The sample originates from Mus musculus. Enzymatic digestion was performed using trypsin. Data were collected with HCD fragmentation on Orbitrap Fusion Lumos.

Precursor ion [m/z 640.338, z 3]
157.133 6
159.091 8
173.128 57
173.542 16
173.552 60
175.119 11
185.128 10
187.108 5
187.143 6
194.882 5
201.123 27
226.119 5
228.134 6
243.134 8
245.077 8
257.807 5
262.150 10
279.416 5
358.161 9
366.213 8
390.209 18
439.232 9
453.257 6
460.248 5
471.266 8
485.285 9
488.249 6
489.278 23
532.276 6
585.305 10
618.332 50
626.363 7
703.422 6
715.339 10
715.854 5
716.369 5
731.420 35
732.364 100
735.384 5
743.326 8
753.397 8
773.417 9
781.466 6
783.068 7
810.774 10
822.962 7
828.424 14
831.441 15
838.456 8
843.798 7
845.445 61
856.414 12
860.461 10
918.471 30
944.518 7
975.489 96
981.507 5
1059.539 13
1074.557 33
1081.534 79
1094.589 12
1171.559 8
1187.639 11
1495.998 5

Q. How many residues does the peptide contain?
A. 17 amino acid residues.

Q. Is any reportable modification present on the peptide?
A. No, none.

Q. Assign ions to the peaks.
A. 175.119: y1+ +R, 262.150: y2+ +S, 390.209: y3+ +Q, 489.278: y4+ +V, 732.364: y6+ +NE, 845.445: y7+ +L, 944.518: y8+ +V, 1059.539: y9+ +D, 471.266: b5+, 618.332: b6+ +F, 731.420: b7+ +L, 366.213: b7++, 860.461: b8+ +E, 975.489: b9+ +D, 488.249: b9++, 1074.557: b10+ +V, 1187.639: b11+ +L, 715.339: y6-NH3+, 828.424: y7-NH3+, 1171.559: y10-NH3+, 453.257: b5-H2O+, 703.422: a7+, 173.128: int VT-CO, 201.123: int VT, 228.134: int LN, 243.134: int LE, 245.077: int ED, 358.161: int LED

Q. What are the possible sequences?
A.
1) RGGVTFLEDVLNEVQSR (almost certain, 99%)

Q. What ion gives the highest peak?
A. The ion y6+ accounts for m/z 732.364: the last 6 residues (NEVQSR), charge 1+.

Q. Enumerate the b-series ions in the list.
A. b5, b6, b7, b8, b9, b10 and b11.

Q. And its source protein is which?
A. Probable arginine--tRNA ligase, mitochondrial (Rars2, Q3U186), residues 387 to 403.

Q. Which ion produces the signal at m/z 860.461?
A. The ion b8+ accounts for m/z 860.461: the first 8 residues (RGGVTFLE), charge 1+.